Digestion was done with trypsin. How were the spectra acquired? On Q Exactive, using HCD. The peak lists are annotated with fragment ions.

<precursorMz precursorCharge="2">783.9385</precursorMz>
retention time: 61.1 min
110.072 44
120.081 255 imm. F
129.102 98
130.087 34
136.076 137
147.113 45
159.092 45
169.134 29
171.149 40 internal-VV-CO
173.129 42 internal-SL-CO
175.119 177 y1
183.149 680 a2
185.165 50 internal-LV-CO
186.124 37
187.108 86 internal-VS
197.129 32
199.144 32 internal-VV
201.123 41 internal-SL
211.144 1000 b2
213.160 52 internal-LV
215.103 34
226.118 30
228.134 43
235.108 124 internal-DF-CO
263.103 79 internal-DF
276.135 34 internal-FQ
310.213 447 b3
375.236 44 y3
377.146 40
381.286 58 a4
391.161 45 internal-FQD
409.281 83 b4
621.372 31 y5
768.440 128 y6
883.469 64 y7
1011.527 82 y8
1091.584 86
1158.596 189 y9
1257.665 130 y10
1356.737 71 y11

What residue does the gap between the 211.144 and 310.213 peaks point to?
The difference is 99.069, which corresponds to valine (V), residue mass 99.068.

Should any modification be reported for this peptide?
The answer is no.

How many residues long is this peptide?
A total of 13 residues.

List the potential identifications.
PLVVFQDFFVSLR, probability 99%

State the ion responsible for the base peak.
At m/z 211.144: b2, corresponding to the first 2 residues (PL), charge 1+.

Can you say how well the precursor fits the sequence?
The theoretical m/z is 783.9376, which gives an error of +1.2 ppm.